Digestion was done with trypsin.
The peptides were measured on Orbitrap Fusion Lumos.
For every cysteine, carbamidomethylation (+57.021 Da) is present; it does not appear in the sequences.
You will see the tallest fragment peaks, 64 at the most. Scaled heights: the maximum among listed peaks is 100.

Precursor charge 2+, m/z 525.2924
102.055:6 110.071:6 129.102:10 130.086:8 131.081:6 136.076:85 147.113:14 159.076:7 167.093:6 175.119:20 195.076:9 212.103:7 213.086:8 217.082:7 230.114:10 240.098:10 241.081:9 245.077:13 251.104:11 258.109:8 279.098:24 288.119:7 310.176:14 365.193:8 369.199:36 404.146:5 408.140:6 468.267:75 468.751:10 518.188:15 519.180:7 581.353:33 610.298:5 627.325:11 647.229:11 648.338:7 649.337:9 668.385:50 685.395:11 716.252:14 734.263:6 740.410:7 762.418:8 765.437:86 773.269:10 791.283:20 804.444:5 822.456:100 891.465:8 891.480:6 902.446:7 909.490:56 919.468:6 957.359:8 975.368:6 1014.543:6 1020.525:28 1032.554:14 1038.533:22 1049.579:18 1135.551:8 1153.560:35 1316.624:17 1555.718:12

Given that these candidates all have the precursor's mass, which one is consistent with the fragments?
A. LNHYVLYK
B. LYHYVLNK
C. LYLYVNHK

LNHYVLYK, option A. Totals of matched b and y ions: 8 for A, 2 for B and 2 for C.

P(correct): 0.99
Annotation: 110.07 imm H; 129.10 y1-H2O; 130.09 y1-NH3; 136.08 imm Y; 147.11 y1; 310.18 y2; 365.19 b3; 468.75 y7^2; 610.30 b5-NH3; 627.33 b5; 685.40 y5; 740.41 b6; 822.46 y6; 919.47 y7-NH3; 1049.58 parent